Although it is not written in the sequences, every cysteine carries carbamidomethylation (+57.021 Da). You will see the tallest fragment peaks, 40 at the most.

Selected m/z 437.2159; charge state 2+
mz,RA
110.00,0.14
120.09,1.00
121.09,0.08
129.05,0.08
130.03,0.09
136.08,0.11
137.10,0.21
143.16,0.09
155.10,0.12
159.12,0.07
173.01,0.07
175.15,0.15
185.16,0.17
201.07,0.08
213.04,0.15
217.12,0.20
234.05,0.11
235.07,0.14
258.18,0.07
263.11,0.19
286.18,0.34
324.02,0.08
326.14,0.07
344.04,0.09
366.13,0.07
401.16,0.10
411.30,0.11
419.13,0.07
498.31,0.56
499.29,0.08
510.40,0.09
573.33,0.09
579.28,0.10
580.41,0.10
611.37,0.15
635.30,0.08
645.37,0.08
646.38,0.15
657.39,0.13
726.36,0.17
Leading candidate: FDLPDMK[Label:13C(6)15N(2)]
Assignment confidence: 99%
Chemical formula: C33[13C]6H60N6[15N]2O12S; Calculated mass: 872.4193 Da; Error: -2.4 ppm; Bond coverage: 6 of 6; Source protein: Interferon-induced, double-stranded RNA-activated protein kinase (EIF2AK2, P19525); Neutral mass: 872.417 Da
Ion assignments:
y4	498.31
y2	286.18
y1-H2O	137.10
b2	263.11
y6	726.36
y5	611.37
a2	235.07
y1	155.10
y3	401.16
y4 M+1	499.29

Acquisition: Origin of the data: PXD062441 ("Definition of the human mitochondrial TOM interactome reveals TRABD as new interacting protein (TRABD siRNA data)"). The sample was sourced from Homo sapiens. Sample conditions: strain: HEK293 Flp-In T-REx; material: whole cell lysate; medium: SILAC DMEM high glucose with 10% dialyzed FBS; time: 72 h after siRNA transfection; silac mix: TRABD siRNA versus non-targeting siRNA. Digestion enzyme: trypsin. Peptides were fragmented with HCD and the spectra were recorded on Orbitrap Ascend. Fragment tolerance: 0.5 m/z.